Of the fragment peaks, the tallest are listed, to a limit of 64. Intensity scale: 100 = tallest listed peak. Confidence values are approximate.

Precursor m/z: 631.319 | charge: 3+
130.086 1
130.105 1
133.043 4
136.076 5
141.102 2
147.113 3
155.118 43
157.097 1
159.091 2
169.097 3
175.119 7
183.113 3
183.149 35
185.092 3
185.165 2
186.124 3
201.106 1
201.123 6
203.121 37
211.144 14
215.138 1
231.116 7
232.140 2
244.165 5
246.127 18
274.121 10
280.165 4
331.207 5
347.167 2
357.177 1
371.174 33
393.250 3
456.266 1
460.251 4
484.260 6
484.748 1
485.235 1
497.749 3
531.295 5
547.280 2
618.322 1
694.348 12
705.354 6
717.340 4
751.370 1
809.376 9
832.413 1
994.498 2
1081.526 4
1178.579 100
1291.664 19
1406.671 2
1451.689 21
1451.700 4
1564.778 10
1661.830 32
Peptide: VMPIC[+57.0215]LPSK[+57.0215]DYAEVGR
Conf.: 0.90
Modifications: carbamidomethylation on C5 and carbamidomethylation on K9
Calculated monoisotopic mass: 1890.9332 Da
Matched intensity: 79%
Bonds covered: 13 of 15
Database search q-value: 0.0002
Residues the ladder does not order: V1-M2, Y11-A12
Peak labels:
133.043 → imm C(cam)
136.076 → imm Y
157.097 → internal VG
175.119 → y_1
183.149 → internal PI-CO
185.092 → internal PS
203.121 → a_2
211.144 → internal PI
231.116 → b_2
232.140 → y_2
246.127 → internal IC[+57.0215]-CO
274.121 → internal IC[+57.0215]
331.207 → y_3
357.177 → internal AEVG
371.174 → internal PIC[+57.0215]
460.251 → y_4
484.260 → internal PIC[+57.0215]L
485.235 → internal PSK[+57.0215]D
497.749 → y_8^2
694.348 → y_6
717.340 → y_12-H2O^2
809.376 → y_7
994.498 → y_8
1081.526 → y_9
1178.579 → y_10
1291.664 → y_11
1451.689 → y_12
1564.778 → y_13
1661.830 → y_14

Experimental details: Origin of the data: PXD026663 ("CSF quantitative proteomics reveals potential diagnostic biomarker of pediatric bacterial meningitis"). Material from Homo sapiens was analysed. CSF 50 ul, RapigestSF denaturation, DTT reduction, IAM alkylation, overnight trypsin digestion, desalting; nanoLC (EASY-nLC 1000) Q Exactive Plus, 120 min gradient, DDA HCD. Sample conditions: material: cerebrospinal fluid. Proteolytic enzyme: trypsin. Multiply charged fragments may be listed at their singly charged m/z, since the data were charge-deconvoluted.